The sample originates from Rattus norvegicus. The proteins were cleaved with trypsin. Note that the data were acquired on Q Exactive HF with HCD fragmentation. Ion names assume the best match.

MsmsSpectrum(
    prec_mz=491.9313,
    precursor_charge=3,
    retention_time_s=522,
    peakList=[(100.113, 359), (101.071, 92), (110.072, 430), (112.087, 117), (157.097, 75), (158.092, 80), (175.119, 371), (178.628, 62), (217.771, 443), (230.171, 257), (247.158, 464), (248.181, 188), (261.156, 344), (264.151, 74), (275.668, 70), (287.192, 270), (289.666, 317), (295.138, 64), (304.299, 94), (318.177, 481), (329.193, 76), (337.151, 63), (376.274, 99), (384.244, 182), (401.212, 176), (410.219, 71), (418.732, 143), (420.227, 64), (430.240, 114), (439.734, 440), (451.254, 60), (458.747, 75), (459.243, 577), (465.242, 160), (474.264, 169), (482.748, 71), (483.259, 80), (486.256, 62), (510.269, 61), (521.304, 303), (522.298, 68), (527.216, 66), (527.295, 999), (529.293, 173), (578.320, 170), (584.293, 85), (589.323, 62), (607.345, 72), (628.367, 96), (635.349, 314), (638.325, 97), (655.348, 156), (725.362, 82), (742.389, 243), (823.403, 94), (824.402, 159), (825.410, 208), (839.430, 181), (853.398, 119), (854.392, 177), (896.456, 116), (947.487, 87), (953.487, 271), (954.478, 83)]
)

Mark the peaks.
527.295	y5
318.177	b5 2+
439.734	y9-H2O 2+
110.072	immonium H
175.119	y1
261.156	b3 2+
289.666	b4 2+
635.349	b5
521.304	b3
953.487	y10
287.192	b1
230.171	intact tag
742.389	y7
384.244	b2
839.430	y8
401.212	b7-H2O 2+
578.320	b4
465.242	b8-H2O 2+
655.348	y6
112.087	immonium R-NH3
896.456	y9
430.240	y4
638.325	y6-NH3
101.071	immonium Q
947.487	b8
725.362	y7-NH3
158.092	y1-NH3
329.193	y3
264.151	y5 2+
410.219	b7 2+
420.227	y8 2+
486.256	precursor-NH3 3+
510.269	y5-NH3

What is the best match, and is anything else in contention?
[+229.1629]-GPHGGPSQPTGPR - near certain, 99%

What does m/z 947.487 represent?
It is b8 at m/z 947.487: the first 8 residues (GPHGGPSQ), charge 1+.

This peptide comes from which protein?
Protein bassoon (Bsn, O88778), residues 1205 to 1217.

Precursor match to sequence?
Error in ppm: +2.3 (calculated m/z 491.9302).

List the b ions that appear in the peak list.
b1, b2, b3, b4, b5, b7 and b8.